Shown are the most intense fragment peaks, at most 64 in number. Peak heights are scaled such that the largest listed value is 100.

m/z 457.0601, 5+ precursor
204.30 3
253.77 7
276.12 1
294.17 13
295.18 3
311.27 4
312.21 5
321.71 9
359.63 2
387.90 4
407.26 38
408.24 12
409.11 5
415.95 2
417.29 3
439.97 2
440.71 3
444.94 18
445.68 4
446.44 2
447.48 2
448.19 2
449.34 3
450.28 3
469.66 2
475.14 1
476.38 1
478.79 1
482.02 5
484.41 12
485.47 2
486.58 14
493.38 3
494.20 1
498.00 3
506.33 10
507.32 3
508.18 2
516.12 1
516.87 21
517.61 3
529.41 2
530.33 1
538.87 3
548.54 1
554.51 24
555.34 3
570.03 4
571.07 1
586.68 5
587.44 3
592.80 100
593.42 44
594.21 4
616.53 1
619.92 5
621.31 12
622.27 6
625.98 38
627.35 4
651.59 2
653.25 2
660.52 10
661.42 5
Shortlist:
* GVHTVKNPENFKVPLDVIFK | 99%
Modified residues: none
Calculated mass: 2280.2630 Da
Share of listed intensity explained: 52%
Bond coverage: 6 of 19
Measured neutral mass: 2280.264 Da
Order not fixed by the main ion series: G1-E9, N10-V13, I18-K20
Ions assigned: 294.17 y2 or b3; 407.26 y3; 408.24 y3 isotope; 484.41 b13³⁺; 506.33 y4; 507.32 y4 isotope; 516.87 b14³⁺; 592.80 b16³⁺; 621.31 y5; 625.98 b17³⁺; 660.52 y11²⁺

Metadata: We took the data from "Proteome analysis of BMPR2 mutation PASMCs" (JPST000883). This sample is of Mus musculus origin. The proteins had been digested by trypsin. Mass spectrometer: Orbitrap Fusion ETD. MS2 resolution: low (0.5 m/z tolerance).